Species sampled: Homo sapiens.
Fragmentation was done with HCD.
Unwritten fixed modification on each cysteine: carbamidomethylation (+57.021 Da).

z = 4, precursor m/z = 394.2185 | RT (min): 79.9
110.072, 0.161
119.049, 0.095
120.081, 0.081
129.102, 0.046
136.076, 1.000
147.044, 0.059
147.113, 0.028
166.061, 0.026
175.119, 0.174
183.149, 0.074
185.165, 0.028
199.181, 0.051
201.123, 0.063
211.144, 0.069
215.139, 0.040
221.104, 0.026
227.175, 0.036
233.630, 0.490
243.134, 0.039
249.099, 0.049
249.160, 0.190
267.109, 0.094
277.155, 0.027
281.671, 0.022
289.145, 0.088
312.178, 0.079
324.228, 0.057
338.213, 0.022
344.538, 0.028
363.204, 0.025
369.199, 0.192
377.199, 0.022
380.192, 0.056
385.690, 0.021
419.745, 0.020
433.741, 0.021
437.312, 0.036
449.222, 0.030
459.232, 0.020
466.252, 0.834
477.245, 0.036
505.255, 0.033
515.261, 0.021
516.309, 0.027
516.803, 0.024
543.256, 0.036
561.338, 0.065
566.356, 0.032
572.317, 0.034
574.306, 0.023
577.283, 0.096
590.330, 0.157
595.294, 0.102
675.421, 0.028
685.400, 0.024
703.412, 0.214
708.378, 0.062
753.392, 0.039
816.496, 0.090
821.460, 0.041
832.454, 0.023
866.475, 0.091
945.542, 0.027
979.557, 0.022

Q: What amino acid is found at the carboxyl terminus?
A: Arginine, written R.

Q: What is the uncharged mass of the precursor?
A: Neutral mass: 1572.845 Da; formula: (m/z − 1.00728) × 4.

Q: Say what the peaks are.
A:
175.12 → y1 +R
312.18 → y2 +H
369.20 → y3 +G
466.25 → y4 +P
233.63 → y4++
595.29 → y5 +E
708.38 → y6 +L
821.46 → y7 +L
344.54 → y9+++ +PL
277.16 → b2 +YL
543.26 → b4 +EH
753.39 → b6 +PL
377.20 → b6++
866.48 → b7 +L
433.74 → b7++
979.56 → b8 +L
449.22 → y4-NH3
577.28 → y5-H2O
289.15 → y5-H2O++
249.16 → a2
515.26 → a4
183.15 → internal PL-CO
199.18 → internal LL-CO
211.14 → internal PL
215.14 → internal LE-CO
227.18 → internal LL
243.13 → internal LE
249.10 → internal EH-H2O
267.11 → internal EH
324.23 → internal PLL
380.19 → internal LEH
437.31 → internal PLLL
477.25 → internal LEHP
566.36 → internal PLLLE
110.07 → imm H
136.08 → imm Y

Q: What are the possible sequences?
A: YLEHPLLLEPGHR (99%)

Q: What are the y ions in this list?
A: y1, y2, y3, y4, y5, y6, y7 and y9.